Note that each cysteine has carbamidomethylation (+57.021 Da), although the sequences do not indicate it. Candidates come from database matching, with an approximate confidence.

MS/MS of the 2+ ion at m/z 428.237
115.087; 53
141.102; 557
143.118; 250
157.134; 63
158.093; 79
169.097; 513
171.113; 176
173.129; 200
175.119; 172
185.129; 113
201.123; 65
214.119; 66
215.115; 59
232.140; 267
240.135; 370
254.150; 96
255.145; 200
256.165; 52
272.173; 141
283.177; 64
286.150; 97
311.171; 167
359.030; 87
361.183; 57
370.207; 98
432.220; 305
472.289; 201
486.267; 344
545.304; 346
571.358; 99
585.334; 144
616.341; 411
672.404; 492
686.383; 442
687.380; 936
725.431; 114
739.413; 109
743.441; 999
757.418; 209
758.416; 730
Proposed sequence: PAAALAEGR (99%)
Mods: none | Monoisotopic mass: 854.4610 Da | Backbone bonds with an ion: 8 of 8 | Organism: Homo sapiens | Residues whose order the peaks leave open: none
Peaks accounted for:
- y7+, 687.380
- y8+, 758.416
- a2+, 141.102
- b2+, 169.097
- y6+, 616.341
- b3+, 240.135
- y5+, 545.304
- y4+, 432.220
- y2+, 232.140
- y1+, 175.119
- b4+, 311.171
- AL internal, 185.129
- y1-NH3+, 158.093
- AAA internal, 214.119
- a4+, 283.177
- AL-CO internal, 157.134
- y2-NH3+, 215.115
- y3+, 361.183
- AAL internal, 256.165

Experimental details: The sample was obtained from Homo sapiens. Ions fragmented via HCD.